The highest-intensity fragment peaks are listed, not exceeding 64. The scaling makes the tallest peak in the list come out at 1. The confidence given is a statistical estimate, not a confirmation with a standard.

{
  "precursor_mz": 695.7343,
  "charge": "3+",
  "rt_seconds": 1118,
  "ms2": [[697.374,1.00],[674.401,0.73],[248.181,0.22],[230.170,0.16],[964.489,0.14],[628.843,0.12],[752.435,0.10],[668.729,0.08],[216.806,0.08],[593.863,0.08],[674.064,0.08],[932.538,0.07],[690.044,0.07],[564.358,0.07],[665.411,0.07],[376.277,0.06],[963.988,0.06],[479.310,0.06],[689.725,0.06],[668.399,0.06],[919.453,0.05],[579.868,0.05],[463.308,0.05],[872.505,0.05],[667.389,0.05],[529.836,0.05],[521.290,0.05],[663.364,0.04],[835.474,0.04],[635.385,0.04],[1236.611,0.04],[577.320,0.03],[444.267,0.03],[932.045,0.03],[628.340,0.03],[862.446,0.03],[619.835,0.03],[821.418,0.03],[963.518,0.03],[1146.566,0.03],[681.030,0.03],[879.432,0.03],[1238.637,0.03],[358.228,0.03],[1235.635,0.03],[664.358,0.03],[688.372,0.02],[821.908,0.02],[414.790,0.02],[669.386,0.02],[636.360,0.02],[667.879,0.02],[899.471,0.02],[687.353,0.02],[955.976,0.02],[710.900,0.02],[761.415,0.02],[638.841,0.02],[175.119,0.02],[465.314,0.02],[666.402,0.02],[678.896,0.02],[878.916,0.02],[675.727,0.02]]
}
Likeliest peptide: [TMT6plex]-K[TMT6plex]LQETQM[Oxidation]STTSK[TMT6plex]
Conf.: 99%
Molecular formula: C80[13C]12H160N19[15N]3O29S
Monoisotopic mass: 2084.1756 Da
Error: +2.6 ppm
Intensity explained: 35%
Precursor neutral mass: 2084.181 Da
Residues whose order the peaks leave open: K1-Q3
Labelled peaks:
mz,ion
674.401,parent-64^3
230.170,cleaved tag
752.435,y_5
593.863,b_6^2
564.358,y_3
665.411,y_4
376.277,y_1
479.310,b_4^2
689.725,parent-18^3
463.308,y_2
667.389,b_7^2
529.836,b_5^2
835.474,y_6-64
414.790,b_3^2
899.471,y_6
710.900,b_8^2
761.415,b_9^2

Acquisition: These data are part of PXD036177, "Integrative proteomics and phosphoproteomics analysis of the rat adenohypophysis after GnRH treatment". The biological source of the sample is Rattus norvegicus. Conditions of this sample: material: adenohypophysis; multiplexed conditions: negative control and GnRH (gonadorelin) treated. Digestion: trypsin. Run on Q Exactive HF, fragmented with HCD.